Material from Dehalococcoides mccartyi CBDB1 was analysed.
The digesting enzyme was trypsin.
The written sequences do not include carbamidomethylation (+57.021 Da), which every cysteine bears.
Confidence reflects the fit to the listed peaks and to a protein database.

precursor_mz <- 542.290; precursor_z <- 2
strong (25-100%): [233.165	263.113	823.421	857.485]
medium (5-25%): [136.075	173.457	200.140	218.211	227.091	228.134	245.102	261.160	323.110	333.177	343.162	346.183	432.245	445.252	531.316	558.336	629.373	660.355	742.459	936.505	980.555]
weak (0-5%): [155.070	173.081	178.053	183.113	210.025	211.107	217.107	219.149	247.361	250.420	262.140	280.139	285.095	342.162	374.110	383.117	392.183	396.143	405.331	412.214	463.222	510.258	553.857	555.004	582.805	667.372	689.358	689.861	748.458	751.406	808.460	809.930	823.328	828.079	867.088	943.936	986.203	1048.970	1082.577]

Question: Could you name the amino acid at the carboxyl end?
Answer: K = lysine.

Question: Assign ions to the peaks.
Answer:
262.140 → y2
333.177 → y3
432.245 → y4
531.316 → y5
660.355 → y6
823.421 → y7
412.214 → y7 2+
936.505 → y8
261.160 → b2
751.406 → b6
233.165 → a2
392.183 → YEV internal
136.075 → Y immonium

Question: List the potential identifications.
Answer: FLYEVVADK
Conf.: 0.99
Likely co-fragmented peptide: NLDIALVGNR (2+, m/z 542.81): b2 228.134, b3 343.162, y3 346.183, y4 445.252, y5 558.336, y6 629.373, y7 742.459, y8 857.485